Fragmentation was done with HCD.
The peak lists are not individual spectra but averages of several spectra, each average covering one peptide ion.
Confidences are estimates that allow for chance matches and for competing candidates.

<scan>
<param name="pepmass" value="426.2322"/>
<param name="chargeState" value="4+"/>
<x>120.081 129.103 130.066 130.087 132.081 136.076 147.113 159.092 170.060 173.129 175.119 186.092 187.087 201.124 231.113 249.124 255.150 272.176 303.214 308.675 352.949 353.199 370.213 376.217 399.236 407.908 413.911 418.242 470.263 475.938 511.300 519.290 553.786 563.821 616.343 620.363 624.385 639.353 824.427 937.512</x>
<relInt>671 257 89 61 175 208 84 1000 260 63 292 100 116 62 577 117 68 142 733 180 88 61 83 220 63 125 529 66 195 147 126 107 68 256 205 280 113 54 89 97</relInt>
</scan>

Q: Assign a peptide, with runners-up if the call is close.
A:
1) EFWIERPKPTDKR (0.99)

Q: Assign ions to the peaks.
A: 159.092 = imm(W), 303.214 = y2, 120.081 = imm(F), 413.911 = y10+++, 175.119 = y1, 620.363 = y10++, 563.821 = y9++, 376.217 = y9+++, 616.343 = y5, 308.675 = y5++, 475.938 = y11+++, 511.300 = ERPK internal, 249.124 = a2, 519.290 = y4, 418.242 = y3, 399.236 = IER internal